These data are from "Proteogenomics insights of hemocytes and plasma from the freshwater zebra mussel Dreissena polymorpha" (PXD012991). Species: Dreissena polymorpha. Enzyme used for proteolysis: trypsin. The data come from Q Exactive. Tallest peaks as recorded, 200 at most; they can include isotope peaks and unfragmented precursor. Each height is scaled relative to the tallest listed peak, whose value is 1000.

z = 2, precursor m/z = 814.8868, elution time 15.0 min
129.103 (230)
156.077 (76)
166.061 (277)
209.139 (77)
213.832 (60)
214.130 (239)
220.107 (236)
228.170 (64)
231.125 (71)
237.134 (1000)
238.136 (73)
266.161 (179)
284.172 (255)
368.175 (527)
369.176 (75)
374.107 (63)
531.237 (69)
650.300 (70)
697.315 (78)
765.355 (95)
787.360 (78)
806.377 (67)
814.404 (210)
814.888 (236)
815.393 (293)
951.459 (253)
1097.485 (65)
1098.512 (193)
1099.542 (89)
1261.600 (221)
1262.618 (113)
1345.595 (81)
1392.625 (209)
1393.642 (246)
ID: VHMYFHSGEEKHK (secure)
Mods: none
Molecular formula: C73H105N21O20S
Calculated mass: 1627.7565 Da
Mass error: +1.5 ppm
Bonds covered: 6 of 12
Protein match: Superoxide dismutase copper/zinc binding domain-containing protein (DPMN_117744, A0A9D4JL19)
Location: 78-90
Organism: Dreissena polymorpha
Precursor neutral mass: 1627.759 Da
Matched peaks: y(1)-18 129.103 | a(2) 209.139 | b(2) 237.134 | b(2) M+1 238.136 | y(2)-18 266.161 | y(2) 284.172 | b(3) 368.175 | b(3) M+1 369.176 | b(4) 531.237 | y(12)^2+ 765.355 | precursor-17^2+ 806.377 | precursor^2+ 814.888 | precursor^2+ M+1 815.393 | y(8) 951.459 | y(9) 1098.512 | y(10) 1261.600 | b(11) 1345.595 | y(11) 1392.625